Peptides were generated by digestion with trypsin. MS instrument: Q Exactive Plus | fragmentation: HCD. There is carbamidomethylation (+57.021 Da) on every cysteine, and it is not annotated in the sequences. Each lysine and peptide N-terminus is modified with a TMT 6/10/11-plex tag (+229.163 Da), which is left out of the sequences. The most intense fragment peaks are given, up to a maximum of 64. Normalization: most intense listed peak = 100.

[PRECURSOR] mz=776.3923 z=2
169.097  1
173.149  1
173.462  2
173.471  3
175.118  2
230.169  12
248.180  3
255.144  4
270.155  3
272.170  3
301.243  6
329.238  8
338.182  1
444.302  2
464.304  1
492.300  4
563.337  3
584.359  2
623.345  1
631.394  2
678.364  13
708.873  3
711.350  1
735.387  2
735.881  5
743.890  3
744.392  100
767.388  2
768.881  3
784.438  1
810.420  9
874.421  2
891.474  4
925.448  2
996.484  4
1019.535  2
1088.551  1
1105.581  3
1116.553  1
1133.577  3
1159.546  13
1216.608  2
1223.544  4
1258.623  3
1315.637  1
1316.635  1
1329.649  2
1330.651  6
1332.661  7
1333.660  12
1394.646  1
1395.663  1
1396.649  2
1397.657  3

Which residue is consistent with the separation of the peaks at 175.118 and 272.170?
A gap of 97.052 fits proline (P), residue mass 97.053.

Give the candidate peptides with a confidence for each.
VYADVNQNM[+15.9949]PR
Certainty: 99%
Not ruled out: none

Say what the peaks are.
175.118 y1, 272.170 y2, 874.421 y7, 1223.544 y10, 329.238 b1, 492.300 b2, 563.337 b3, 678.364 b4, 891.474 b6, 1019.535 b7, 1133.577 b8, 255.144 y2-NH3, 711.350 y6-CH4SO, 810.420 y7-CH4SO, 925.448 y8-CH4SO, 996.484 y9-CH4SO, 1159.546 y10-CH4SO, 1116.553 b8-NH3, 1216.608 b9-CH4SO, 301.243 a1, 464.304 a2, 1105.581 a8, 744.392 parent-CH4SO^2, 767.388 parent-H2O^2, 230.169 cleaved tag